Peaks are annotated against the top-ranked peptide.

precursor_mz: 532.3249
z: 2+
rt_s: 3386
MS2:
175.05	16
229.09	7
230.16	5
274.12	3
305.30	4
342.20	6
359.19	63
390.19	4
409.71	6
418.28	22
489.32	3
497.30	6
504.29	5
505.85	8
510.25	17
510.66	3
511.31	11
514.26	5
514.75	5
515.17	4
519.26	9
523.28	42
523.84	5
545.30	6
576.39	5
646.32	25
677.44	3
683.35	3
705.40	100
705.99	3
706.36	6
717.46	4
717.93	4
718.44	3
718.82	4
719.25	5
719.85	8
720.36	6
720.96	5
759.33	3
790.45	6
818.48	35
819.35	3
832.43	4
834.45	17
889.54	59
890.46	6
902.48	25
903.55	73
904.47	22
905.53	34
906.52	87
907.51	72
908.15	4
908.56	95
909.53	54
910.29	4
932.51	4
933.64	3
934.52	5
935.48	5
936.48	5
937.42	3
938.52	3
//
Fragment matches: y1 175.05, y2-NH3 229.09, y3-NH3 342.20, y3 359.19, a1 390.19, b1 418.28, b2 519.26, p-H2O²⁺ 523.28, y5 545.30, b3 576.39, y6 646.32, a4 677.44, b4 705.40, a5 790.45, b5 818.48, b5 iso1 819.35, b6 889.54, b6 iso1 890.46
Best hit: (+304.21)-LTGELAR, probability 99%
Precursor error: -0.5 ppm
Share of listed intensity explained: 39%
Bond coverage: 6 of 6
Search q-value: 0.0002

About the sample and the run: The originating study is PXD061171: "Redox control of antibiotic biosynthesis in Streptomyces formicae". Sample species: Streptomyces formicae. Sample details: material: whole-cell biomass; medium: SFM agar; time: 5 days growth. Peptides were generated by digestion with trypsin. Mass spectrometer: Orbitrap Eclipse. Fragmentation method: CID. Low-resolution MS/MS; allow 0.5 m/z on fragment masses.